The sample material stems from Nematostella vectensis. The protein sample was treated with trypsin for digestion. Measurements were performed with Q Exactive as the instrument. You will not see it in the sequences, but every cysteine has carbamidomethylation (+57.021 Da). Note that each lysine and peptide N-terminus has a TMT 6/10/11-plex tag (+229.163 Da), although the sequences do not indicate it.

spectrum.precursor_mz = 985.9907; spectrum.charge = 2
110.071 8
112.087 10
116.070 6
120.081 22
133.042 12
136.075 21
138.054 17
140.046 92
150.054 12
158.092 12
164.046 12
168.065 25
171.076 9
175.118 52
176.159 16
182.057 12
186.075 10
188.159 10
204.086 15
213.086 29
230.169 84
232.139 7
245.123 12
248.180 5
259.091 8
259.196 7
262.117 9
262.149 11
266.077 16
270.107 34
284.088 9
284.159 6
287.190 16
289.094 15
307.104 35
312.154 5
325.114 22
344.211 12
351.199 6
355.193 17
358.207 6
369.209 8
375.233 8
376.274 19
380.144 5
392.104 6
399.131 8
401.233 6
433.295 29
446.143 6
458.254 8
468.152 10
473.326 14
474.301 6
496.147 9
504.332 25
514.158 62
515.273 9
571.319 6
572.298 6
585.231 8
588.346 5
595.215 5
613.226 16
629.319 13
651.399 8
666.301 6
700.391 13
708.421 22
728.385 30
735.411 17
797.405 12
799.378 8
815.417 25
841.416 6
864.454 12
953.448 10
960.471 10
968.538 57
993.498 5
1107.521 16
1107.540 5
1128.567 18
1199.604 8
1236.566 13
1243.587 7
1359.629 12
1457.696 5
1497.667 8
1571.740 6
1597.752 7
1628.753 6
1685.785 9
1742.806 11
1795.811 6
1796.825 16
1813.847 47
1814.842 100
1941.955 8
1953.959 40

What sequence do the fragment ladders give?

Precursor (2+) at m/z 985.9907: neutral mass 1969.967 Da.

y ions in order from the C-terminus, measured from water plus a proton (19.018):
y1 175.118: +156.100 = R
y2 262.149: +87.031 = S
y3 375.233: +113.084 = L/I
y4 474.301: +99.068 = V
y5 588.346: +114.045 = N
y6 735.411: +147.065 = F
y7 864.454: +129.043 = E
y8 993.498: +129.044 = E
y10 1243.587: +250.089 = maybe S + Y; order not shown
What is left from the last y ion to MH+: 727.39 = a gap, left open

The b series goes from the N-terminus, and its starting value is a proton (1.007):
b1 287.190: +286.183 = G with the terminal +229.16
b2 344.211: +57.021 = G
b3 401.233: +57.022 = G
b4 458.254: +57.021 = G
b5 515.273: +57.019 = G
b6 572.298: +57.025 = G
b7 629.319: +57.021 = G
b8 728.385: +99.066 = V
b9 815.417: +87.032 = S
b11 1107.521: +292.104 = maybe E + Y; order not shown
b12 1236.566: +129.045 = E
b14 1497.667: +261.101 = maybe F + N; order not shown

Given the precursor mass, the b ion at 815.417 and the y ion at 993.498 break bonds that are 163.07 apart: Y

Result: GGGGGGGVSYEEFNVLSR, 1969.970 Da (calculated). These steps cannot tell L from I.

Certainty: 99%
Assignments:
175.118 → y1
262.149 → y2
375.233 → y3
474.301 → y4
588.346 → y5
735.411 → y6
864.454 → y7
993.498 → y8
1243.587 → y10
287.190 → b1
344.211 → b2
401.233 → b3
458.254 → b4
515.273 → b5
572.298 → b6
629.319 → b7
728.385 → b8
815.417 → b9
1107.521 → b11
1236.566 → b12
1497.667 → b14
158.092 → y1-NH3
245.123 → y2-NH3
358.207 → y3-NH3
571.319 → y5-NH3
797.405 → b9-H2O
960.471 → b10-H2O
259.196 → a1
700.391 → a8
380.144 → int. SYE
112.087 → Imm-R-NH3
120.081 → Imm-F
136.075 → Imm-Y
230.169 → cleaved tag